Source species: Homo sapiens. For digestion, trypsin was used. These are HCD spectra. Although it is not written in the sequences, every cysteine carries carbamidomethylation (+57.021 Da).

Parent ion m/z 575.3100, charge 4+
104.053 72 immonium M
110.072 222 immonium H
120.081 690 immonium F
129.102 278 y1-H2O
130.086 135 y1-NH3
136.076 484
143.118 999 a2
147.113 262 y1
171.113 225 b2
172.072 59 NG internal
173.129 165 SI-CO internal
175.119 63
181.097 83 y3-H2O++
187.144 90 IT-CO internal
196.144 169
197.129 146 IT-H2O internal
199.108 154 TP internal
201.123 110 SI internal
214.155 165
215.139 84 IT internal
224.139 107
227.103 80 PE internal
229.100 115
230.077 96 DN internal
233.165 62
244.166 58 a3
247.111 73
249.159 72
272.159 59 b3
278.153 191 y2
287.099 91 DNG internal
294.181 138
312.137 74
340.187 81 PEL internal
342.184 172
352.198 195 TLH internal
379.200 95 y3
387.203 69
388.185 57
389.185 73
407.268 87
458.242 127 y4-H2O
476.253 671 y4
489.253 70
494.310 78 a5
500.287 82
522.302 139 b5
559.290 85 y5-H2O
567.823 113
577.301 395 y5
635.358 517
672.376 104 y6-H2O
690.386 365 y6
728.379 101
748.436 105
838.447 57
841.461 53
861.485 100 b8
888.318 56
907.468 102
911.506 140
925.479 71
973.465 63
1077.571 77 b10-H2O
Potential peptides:
#1 GITLHPELFSIDNGLLTPTMK picked at isotope +1 [low]
#2 GITLHPELFSIDN[Deamidated]GLLTPTMK [low]
Taxon: Homo sapiens